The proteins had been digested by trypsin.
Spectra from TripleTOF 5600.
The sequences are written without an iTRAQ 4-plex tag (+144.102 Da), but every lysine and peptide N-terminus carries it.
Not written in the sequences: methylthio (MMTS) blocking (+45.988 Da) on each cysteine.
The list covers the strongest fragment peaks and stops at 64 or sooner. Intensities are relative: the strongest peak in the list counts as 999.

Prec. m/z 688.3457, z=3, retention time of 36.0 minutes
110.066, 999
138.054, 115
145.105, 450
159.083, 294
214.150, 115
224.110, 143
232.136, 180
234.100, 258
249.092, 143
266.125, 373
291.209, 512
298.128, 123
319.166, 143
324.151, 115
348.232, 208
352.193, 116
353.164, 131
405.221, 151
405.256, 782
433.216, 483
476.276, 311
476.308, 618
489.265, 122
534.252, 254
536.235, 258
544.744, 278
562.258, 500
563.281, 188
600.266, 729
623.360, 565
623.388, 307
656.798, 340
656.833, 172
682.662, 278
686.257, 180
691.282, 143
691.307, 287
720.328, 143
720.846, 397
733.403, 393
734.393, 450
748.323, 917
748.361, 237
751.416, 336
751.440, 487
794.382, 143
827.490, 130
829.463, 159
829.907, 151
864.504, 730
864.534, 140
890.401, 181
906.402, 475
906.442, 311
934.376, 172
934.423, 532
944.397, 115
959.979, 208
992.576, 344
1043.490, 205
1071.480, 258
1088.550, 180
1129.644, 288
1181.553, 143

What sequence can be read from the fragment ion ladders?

Precursor (3+) at m/z 688.3457: neutral mass 2062.015 Da.

y series | from C-terminus | start H2O + H+ (19.018):
y1 291.209: +272.191 = K(+144.10)
y2 348.232: +57.023 = G
y3 405.256: +57.024 = G
y5 623.360: +218.104 = possibly A + F
y6 751.416: +128.056 = Q
y7 864.504: +113.088 = L/I
y8 992.576: +128.072 = Q
y9 1129.644: +137.068 = H
Subtract the last y ion from the whole peptide (MH+): 933.38 = a gap, left open

Series: b; read from: N-terminus; start: a proton (1.007):
b? 433.216: +432.209 = a gap, left open
b? 562.258: +129.042 = E
b? 691.307: +129.049 = E
b? 748.323: +57.016 = G
b? 1071.480: +323.157 = possibly H + W

From b 748.323, y 1129.644 and the neutral mass: 186.06 = W

Putting the steps together: (432.209 Da)EEGWHQLQ(218.104 Da)GGK. This is not a full sequence. L stands for leucine or isoleucine, which have the same mass.

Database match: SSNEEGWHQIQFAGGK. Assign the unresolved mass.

432.209 = [+144.1021]-SSN (calculated 432.209)
218.104 = FA (calculated 218.106)
The whole peptide comes to 2062.011 Da, against 2062.015 measured.

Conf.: secure
Fragment assignments: 266.13 = HQ internal, 291.21 = y1, 348.23 = y2, 405.22 = a3, 405.26 = y3, 433.22 = b3, 536.24 = b8^2+, 562.26 = b4, 600.27 = b9^2+, 623.36 = y5, 656.80 = b10^2+, 682.66 = precursor-NH3^3+, 691.31 = b5, 720.33 = a6, 720.85 = b11^2+, 734.39 = y6-NH3, 748.32 = b6, 751.42 = y6, 794.38 = b12^2+, 864.50 = y7, 992.58 = y8, 1071.48 = b8, 1129.64 = y9